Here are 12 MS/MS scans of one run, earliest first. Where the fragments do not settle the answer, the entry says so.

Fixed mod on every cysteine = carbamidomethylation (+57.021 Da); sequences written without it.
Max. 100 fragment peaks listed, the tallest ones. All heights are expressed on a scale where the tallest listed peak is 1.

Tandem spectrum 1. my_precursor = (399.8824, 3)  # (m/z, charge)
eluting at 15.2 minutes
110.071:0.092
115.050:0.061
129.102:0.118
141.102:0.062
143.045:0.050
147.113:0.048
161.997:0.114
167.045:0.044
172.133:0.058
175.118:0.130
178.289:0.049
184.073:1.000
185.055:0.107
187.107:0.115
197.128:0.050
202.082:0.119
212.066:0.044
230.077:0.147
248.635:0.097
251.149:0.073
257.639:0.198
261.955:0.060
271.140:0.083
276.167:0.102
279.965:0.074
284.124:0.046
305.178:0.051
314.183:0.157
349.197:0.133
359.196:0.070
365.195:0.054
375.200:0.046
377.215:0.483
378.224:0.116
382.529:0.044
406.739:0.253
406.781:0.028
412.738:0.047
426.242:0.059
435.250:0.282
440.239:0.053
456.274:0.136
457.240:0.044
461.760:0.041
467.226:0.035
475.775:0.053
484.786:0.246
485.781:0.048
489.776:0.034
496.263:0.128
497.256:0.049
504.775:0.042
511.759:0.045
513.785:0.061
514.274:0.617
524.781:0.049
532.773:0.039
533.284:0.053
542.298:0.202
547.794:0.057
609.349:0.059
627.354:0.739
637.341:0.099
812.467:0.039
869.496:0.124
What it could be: {"NDVK[GG]LHTTR": "99%"}
Chemical formula: C49H84N18O17
Explained peaks: immonium H at 110.07, y1 at 175.12, a2 at 202.08, b2-H2O at 212.07, b2 at 230.08, y4-H2O(2+) at 248.64, int(LH) at 251.15, y4(2+) at 257.64, y2 at 276.17, y5-H2O(2+) at 305.18, y5(2+) at 314.18, y3 at 377.22, y6-H2O(2+) at 426.24, y6(2+) at 435.25, int(DVK[GG]) at 457.24, y7-H2O(2+) at 475.78, y7(2+) at 484.79, y4-H2O at 496.26, y4 at 514.27, y8(2+) at 542.30, y5-H2O at 609.35, y5 at 627.35, y6 at 869.50

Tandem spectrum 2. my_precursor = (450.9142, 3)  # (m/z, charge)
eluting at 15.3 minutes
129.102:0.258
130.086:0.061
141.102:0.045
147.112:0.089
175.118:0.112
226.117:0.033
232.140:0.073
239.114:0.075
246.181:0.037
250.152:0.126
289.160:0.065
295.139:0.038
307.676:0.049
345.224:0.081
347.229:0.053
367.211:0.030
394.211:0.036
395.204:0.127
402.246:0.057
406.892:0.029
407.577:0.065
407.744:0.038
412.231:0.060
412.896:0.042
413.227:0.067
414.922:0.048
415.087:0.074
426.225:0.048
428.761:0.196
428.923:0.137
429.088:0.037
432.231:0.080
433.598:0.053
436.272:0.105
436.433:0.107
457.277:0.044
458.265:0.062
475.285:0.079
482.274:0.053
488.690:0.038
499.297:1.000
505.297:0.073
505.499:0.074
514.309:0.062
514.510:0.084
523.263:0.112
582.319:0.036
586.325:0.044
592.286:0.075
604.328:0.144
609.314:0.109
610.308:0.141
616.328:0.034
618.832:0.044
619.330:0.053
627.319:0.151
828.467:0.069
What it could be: {"HTGVQSK[GG]PINR": "99%"}
Chemical formula: C56H95N21O18
Explained peaks: y1 at 175.12, b2 at 239.11, y4(2+) at 250.15, y2 at 289.16, a4 at 367.21, b4 at 395.20, y3 at 402.25, y4-NH3 at 482.27, y4 at 499.30, b5 at 523.26, b6-H2O at 592.29, y6 at 828.47

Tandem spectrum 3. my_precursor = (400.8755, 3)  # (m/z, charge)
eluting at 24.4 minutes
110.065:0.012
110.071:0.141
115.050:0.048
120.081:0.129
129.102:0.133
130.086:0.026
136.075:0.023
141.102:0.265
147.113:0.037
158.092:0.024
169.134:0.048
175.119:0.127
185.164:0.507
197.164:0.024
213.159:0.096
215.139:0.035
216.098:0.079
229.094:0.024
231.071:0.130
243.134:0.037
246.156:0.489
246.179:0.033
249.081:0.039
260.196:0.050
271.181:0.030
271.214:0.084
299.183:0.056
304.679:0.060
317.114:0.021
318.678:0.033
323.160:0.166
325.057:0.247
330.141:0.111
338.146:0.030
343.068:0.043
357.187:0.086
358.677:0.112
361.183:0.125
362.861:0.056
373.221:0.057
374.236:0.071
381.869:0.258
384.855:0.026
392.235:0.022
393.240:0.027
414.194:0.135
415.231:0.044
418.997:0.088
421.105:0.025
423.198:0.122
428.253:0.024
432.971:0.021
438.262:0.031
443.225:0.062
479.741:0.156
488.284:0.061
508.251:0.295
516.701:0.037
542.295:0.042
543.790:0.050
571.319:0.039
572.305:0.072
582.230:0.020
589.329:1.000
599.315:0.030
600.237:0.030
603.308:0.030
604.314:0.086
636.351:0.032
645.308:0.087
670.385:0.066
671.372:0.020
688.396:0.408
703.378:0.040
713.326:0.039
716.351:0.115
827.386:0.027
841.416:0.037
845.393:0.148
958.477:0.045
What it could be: {"K[GG]IEAHFDAR": "99%"}
Chemical formula: C52H81N17O16
Explained peaks: immonium H at 110.07, immonium F at 120.08, y1-NH3 at 158.09, y1 at 175.12, y2 at 246.16, y5(2+) at 323.16, int(EAH) at 338.15, y6(2+) at 358.68, y3 at 361.18, y7-H2O(2+) at 414.19, y7(2+) at 423.20, y8(2+) at 479.74, y4 at 508.25, y5 at 645.31, y6 at 716.35, y7-H2O at 827.39, y7 at 845.39, y8 at 958.48

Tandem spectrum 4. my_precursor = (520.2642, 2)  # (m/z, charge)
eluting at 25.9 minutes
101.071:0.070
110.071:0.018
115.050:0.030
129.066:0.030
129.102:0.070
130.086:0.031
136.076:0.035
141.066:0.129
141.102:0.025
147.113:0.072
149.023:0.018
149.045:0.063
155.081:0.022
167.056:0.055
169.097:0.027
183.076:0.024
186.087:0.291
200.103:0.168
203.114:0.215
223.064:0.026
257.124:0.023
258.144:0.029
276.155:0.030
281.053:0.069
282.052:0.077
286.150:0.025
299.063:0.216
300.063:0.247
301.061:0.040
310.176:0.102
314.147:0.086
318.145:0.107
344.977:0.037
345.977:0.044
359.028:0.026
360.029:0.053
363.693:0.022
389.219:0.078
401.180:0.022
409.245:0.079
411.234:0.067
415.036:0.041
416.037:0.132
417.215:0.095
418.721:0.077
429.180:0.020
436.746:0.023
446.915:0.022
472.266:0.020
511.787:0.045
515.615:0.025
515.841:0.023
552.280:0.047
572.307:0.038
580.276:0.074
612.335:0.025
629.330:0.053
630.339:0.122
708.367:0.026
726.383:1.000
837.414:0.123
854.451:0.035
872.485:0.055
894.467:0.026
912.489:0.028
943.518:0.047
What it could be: {"GGAQPGYVYK": "99%"}
Chemical formula: C48H70N12O14
Explained peaks: immonium Q at 101.07, b2 at 115.05, y1-H2O at 129.10, y1-NH3 at 130.09, immonium Y at 136.08, y1 at 147.11, b3 at 186.09, int(GAQ) at 257.12, a4 at 286.15, y2 at 310.18, b4 at 314.15, int(PGY) at 318.15, y6(2+) at 363.69, y3 at 409.25, int(PGYV) at 417.22, y4 at 572.31, int(PGYVY) at 580.28, y5 at 629.33, y6 at 726.38, y7-NH3 at 837.41

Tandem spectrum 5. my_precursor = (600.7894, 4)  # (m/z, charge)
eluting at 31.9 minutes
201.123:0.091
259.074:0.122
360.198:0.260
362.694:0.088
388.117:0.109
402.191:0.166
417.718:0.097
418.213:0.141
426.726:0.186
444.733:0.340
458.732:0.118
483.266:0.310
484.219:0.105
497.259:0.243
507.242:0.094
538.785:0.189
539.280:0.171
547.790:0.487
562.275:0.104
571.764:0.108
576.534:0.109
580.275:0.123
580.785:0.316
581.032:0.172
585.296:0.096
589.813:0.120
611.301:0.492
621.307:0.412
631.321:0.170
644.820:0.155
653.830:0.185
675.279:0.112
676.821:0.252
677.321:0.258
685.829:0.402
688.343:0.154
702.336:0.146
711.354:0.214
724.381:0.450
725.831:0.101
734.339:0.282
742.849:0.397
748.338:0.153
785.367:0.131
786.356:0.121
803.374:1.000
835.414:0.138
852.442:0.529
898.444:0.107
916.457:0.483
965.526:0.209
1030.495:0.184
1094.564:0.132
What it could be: {"KK[GG]MEGDLNEM[Oxidation]EIQLNHANR": "75%", "K[GG]KMEGDLNEM[Oxidation]EIQLNHANR": "20%"}
Explained peaks for the leading candidate: y3 at 360.20, y6(2+) at 362.69, b6(2+) at 402.19, y7-NH3(2+) at 418.21, y7(2+) at 426.73, b7(2+) at 458.73, y8(2+) at 483.27, y4 at 497.26, b8-NH3(2+) at 507.24, y9-H2O(2+) at 538.79, y9-NH3(2+) at 539.28, y9(2+) at 547.79, b9-NH3(2+) at 571.76, b9(2+) at 580.28, y5 at 611.30, y10(2+) at 621.31, b4 at 631.32, y11-CH4SO(2+) at 653.83, y11-H2O(2+) at 676.82, y11-NH3(2+) at 677.32, y11(2+) at 685.83, b5 at 688.34, y6 at 724.38, y12-NH3(2+) at 734.34, y12(2+) at 742.85, b6-H2O at 785.37, b6-NH3 at 786.36, b6 at 803.37, y7-NH3 at 835.41, y7 at 852.44, b7-H2O at 898.44, b7 at 916.46, y8 at 965.53, b8 at 1030.50, y9 at 1094.56

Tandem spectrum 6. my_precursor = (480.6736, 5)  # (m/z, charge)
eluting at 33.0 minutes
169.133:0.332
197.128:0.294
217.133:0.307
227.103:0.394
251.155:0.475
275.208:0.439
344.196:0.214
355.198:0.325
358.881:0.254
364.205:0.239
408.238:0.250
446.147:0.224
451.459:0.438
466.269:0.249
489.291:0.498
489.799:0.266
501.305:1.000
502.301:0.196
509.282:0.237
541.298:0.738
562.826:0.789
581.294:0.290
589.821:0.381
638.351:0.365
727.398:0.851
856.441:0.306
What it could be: {"FPVIK[GG]KPEAPPPKEPEPEKK": "50%", "FPVIKK[GG]PEAPPPKEPEPEKK": "40%"}
Explained peaks for the leading candidate: int(PV-CO) at 169.13, int(PV) at 197.13, a2 at 217.13, int(PE) at 227.10, y4(2+) at 251.16, y2 at 275.21, b3 at 344.20, y6-H2O(2+) at 355.20, y6(2+) at 364.21, y4 at 501.31, y9(2+) at 541.30, b9(2+) at 562.83, int(PKEPE) at 581.29, y10(2+) at 589.82, y11(2+) at 638.35, y6 at 727.40, y7 at 856.44

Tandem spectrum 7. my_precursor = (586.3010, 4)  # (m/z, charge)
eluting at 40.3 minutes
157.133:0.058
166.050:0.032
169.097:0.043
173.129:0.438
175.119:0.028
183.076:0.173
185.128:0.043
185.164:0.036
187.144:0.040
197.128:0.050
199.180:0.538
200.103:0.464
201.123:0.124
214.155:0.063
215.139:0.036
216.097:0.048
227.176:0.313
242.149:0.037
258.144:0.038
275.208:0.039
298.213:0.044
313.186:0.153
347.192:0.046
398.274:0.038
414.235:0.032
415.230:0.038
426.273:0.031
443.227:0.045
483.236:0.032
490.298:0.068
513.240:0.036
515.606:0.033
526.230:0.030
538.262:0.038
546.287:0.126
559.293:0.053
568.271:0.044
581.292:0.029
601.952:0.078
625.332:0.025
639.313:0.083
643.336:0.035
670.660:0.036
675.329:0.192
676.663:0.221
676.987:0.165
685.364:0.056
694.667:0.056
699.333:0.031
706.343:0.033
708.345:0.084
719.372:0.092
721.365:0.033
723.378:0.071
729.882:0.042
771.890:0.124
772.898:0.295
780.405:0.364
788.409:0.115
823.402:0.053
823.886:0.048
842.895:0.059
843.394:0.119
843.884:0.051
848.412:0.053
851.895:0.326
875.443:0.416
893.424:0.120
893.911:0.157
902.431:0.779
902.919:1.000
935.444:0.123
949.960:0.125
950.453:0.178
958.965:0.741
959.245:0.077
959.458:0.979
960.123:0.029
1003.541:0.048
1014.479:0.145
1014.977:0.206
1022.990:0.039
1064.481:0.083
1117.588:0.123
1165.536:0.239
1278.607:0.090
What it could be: {"ILAQITGTEHLTESENDNTKK": "99%"}
Chemical formula: C98H164N28O38
Explained peaks: a2 at 199.18, b2 at 227.18, y2 at 275.21, b3 at 298.21, int(LAQ) at 313.19, a4 at 398.27, int(AQIT) at 414.24, b4 at 426.27, y4 at 490.30, y15(3+) at 568.27, y16(3+) at 601.95, y12-H2O(2+) at 699.33, y12(2+) at 708.35, y6 at 719.37, y14(2+) at 823.40, y15-H2O(2+) at 842.90, y15-NH3(2+) at 843.39, y7 at 848.41, y15(2+) at 851.90, y16-H2O(2+) at 893.42, y16-NH3(2+) at 893.91, y16(2+) at 902.43, y8 at 935.44, y17-H2O(2+) at 949.96, y17-NH3(2+) at 950.45, y17(2+) at 958.97, y17(2+) 13C at 959.46, y18-NH3(2+) at 1014.48, y18-NH3(2+) 13C at 1014.98, y18(2+) at 1022.99, y9 at 1064.48, y10 at 1165.54, y11 at 1278.61

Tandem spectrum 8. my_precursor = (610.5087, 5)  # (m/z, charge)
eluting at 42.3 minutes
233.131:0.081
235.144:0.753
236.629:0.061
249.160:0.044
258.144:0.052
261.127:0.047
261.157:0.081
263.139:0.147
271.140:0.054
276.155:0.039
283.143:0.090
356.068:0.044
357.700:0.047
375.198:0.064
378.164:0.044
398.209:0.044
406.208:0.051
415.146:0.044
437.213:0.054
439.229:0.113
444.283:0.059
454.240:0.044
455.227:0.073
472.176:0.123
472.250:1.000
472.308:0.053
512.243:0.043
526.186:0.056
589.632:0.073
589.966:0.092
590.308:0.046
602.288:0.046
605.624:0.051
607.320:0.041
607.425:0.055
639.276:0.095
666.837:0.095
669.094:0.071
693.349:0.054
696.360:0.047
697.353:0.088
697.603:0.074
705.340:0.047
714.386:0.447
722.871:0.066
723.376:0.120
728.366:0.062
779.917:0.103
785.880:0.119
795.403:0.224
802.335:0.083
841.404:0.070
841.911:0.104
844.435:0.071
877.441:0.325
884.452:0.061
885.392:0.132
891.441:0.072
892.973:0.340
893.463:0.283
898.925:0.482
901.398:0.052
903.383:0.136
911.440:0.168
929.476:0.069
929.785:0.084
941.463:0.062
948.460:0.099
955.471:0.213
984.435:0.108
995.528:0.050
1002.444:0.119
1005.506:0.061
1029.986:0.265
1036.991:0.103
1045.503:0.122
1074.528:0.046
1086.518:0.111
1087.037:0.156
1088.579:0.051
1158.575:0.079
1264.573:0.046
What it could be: {"YVDSEGHLYTVPIREQGNIYK[GG]PNNK": "90%"}
Chemical formula: C135H206N38O43
Explained peaks: a2 at 235.14, y4(2+) at 236.63, y2 at 261.16, b2 at 263.14, y5(2+) at 357.70, y3 at 375.20, b3 at 378.16, int(YK[GG]) at 406.21, int(EGHL) at 437.21, y6(2+) at 439.23, y4-H2O at 454.24, y4-NH3 at 455.23, y4 at 472.25, y5-NH3 at 697.35, y5 at 714.39, y13(2+) at 844.44, y6 at 877.44, y14-NH3(2+) at 884.45, y14(2+) at 892.97, b8 at 901.40, y23(3+) at 929.48, b18(2+) at 1029.99, b19(2+) at 1086.52, b11 at 1264.57

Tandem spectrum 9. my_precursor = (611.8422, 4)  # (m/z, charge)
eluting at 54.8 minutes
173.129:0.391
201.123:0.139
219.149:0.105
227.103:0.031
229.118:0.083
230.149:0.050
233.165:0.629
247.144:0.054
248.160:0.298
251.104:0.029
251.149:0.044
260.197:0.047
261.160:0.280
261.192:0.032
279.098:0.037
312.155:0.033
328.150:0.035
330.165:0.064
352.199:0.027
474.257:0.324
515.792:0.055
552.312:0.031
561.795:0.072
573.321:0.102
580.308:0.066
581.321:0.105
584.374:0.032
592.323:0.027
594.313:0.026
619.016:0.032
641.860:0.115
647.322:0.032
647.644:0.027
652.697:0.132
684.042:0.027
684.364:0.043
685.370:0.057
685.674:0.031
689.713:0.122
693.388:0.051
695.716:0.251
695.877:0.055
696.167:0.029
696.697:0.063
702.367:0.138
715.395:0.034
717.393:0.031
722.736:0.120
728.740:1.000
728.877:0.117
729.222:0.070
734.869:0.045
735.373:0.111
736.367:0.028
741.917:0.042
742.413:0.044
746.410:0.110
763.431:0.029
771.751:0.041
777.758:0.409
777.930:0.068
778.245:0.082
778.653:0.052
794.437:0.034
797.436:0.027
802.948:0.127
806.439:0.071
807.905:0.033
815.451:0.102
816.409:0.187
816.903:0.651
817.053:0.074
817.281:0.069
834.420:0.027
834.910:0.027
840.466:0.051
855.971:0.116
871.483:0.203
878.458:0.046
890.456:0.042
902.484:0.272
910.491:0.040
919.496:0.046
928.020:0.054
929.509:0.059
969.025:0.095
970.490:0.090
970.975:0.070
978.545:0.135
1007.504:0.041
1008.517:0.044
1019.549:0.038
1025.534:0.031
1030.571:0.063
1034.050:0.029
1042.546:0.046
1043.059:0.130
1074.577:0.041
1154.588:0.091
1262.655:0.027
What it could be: {"LFVETLHITKTMKSIEVPETK": "99%"}
Chemical formula: C111H186N26O33S
Explained peaks: int(SI-CO) at 173.13, int(SI) at 201.12, int(FV-CO) at 219.15, int(PE) at 227.10, y4-NH3(2+) at 229.12, y2-H2O at 230.15, a2 at 233.17, int(FV) at 247.14, y2 at 248.16, int(LH) at 251.15, b2 at 261.16, int(VET-H2O) at 312.16, int(PET) at 328.15, int(VET) at 330.17, int(TLH) at 352.20, y4 at 474.26, y9(2+) at 515.79, y5 at 573.32, y10(2+) at 581.32, y16(3+) at 619.02, y17(3+) at 652.70, y6-H2O at 684.36, y18(3+) at 695.72, y12(2+) at 695.88, y6 at 702.37, y19(3+) at 728.74, y13(2+) at 746.41, b13-NH3(2+) at 763.43, y20(3+) at 777.76, y14-NH3(2+) at 794.44, y7-H2O at 797.44, y14(2+) at 802.95, b14-H2O(2+) at 806.44, y7 at 815.45, b7 at 840.47, y15(2+) at 871.48, y8 at 902.48, y16-NH3(2+) at 919.50, y16(2+) at 928.02, y17(2+) at 978.55, y9 at 1030.57, y18-H2O(2+) at 1034.05, y18(2+) at 1043.06, y11 at 1262.66

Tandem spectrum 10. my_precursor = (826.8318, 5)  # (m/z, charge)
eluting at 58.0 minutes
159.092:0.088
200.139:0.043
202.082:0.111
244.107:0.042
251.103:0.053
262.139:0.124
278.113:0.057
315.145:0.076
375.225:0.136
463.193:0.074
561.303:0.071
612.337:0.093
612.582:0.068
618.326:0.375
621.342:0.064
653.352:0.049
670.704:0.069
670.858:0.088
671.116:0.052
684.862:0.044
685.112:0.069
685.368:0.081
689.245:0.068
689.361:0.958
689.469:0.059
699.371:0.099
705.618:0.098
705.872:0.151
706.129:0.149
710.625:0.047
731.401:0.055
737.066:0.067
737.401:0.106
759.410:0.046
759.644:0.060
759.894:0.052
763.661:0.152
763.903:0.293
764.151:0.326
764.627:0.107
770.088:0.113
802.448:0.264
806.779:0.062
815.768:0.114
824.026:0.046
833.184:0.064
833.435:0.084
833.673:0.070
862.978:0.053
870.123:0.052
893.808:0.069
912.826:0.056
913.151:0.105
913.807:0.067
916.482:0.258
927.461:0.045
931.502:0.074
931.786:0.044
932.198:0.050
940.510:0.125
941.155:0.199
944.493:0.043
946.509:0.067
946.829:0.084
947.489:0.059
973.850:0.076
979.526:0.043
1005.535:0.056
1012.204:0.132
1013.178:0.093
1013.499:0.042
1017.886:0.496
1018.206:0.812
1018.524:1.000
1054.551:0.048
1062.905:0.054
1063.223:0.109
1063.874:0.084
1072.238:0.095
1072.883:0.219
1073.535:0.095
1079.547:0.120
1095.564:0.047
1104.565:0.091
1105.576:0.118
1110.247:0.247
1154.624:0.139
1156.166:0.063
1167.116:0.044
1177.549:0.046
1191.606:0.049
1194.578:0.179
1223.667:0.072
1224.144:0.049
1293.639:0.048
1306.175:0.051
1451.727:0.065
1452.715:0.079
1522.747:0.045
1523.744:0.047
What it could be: {"SNNFQKPKPAKGKVEAHFSLVHYAGTVDYNIAGWLDK": "99%"}
Chemical formula: C190H285N51O53
Explained peaks: immonium W at 159.09, b2 at 202.08, y2 at 262.14, int(AGW) at 315.15, y3 at 375.23, b4 at 463.19, y4 at 561.30, b11-NH3(2+) at 612.34, y5 at 618.33, b17(3+) at 621.34, y6 at 689.36, b19(3+) at 699.37, b20(3+) at 737.07, b20(3+) 13C at 737.40, b21(3+) at 770.09, y7 at 802.45, b22(3+) at 815.77, b16(2+) at 862.98, b23(3+) at 870.12, b24(3+) at 893.81, b25(3+) at 912.83, y8 at 916.48, b8-NH3 at 927.46, b17(2+) at 931.50, b8 at 944.49, b26(3+) at 946.51, b27(3+) at 979.53, y29(3+) at 1062.91, b29(3+) at 1072.24, y9 at 1079.55, b10-NH3 at 1095.56, y30(3+) at 1105.58, b30(3+) at 1110.25, b21(2+) at 1154.62, y10-NH3 at 1177.55, y10 at 1194.58, b11-NH3 at 1223.67, y11 at 1293.64, y13 at 1451.73, y14 at 1522.75, y14 13C at 1523.74

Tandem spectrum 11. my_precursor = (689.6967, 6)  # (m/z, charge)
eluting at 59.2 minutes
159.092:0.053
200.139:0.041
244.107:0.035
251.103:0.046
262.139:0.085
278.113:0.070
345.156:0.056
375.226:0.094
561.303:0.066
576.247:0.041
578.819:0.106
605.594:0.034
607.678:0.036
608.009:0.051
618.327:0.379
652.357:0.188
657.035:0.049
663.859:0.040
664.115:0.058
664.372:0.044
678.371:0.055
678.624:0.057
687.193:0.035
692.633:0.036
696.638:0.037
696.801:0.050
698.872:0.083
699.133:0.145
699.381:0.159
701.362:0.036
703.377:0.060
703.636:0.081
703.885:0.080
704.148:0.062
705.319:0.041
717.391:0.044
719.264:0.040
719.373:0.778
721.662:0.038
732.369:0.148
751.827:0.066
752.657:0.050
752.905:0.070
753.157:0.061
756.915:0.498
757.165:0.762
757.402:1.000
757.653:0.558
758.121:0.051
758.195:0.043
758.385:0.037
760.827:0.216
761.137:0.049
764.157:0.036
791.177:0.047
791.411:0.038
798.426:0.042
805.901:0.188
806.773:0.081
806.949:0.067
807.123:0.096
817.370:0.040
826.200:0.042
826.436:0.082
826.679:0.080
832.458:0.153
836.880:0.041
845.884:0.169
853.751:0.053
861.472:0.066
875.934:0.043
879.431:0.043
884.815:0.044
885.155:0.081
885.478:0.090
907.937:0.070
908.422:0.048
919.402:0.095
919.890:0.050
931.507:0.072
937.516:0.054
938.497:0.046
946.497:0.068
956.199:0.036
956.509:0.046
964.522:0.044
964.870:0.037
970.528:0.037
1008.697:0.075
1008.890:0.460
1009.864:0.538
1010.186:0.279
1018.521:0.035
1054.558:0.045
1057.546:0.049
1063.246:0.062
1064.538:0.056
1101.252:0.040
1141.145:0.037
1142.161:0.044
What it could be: {"SANFQKPKVVKGKAEAHFSLIHYAGTVDYNITGWLDK": "90%"}
Chemical formula: C191H290N50O53
Explained peaks: immonium W at 159.09, y2 at 262.14, int(TGW) at 345.16, y3 at 375.23, y4 at 561.30, b17(3+) at 607.68, b17(3+) 13C at 608.01, y5 at 618.33, y6-H2O at 701.36, y6 at 719.37, y13-H2O(2+) at 732.37, b22(3+) at 806.77, b15(2+) at 806.95, y7 at 832.46, b24(3+) at 884.82, b24(3+) 13C at 885.16, b26(3+) at 937.52, y8 at 946.50, b27(3+) at 970.53, b28(3+) at 1008.89, b29(3+) at 1063.25, b30(3+) at 1101.25, b21(2+) at 1141.15

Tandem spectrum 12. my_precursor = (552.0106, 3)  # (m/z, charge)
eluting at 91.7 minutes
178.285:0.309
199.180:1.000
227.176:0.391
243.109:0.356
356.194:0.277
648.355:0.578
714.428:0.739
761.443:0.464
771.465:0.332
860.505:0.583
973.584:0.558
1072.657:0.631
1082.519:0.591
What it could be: {"LLGNAIVIVLGHHLGK": "90%"}
Chemical formula: C77H132N22O18
Explained peaks: a2 at 199.18, b2 at 227.18, int(GNA) at 243.11, int(LGNA) at 356.19, y6 at 648.36, y14(2+) at 714.43, y7 at 761.44, y8 at 860.51, y9 at 973.58, y10 at 1072.66

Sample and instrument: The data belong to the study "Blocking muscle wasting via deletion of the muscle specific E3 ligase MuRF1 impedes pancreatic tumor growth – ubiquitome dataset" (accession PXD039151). Sample source (organism): Mus musculus. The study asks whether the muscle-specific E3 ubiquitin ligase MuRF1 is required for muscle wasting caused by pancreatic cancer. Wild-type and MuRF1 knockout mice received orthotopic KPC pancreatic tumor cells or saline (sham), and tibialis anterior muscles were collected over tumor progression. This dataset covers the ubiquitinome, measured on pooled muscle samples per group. Sample conditions: material: tibialis anterior muscle (pooled); extract: diGly (K-ε-GG) ubiquitin remnant peptide enrichment. The digestion used trypsin. Which instrument and fragmentation? Orbitrap Fusion Lumos and HCD.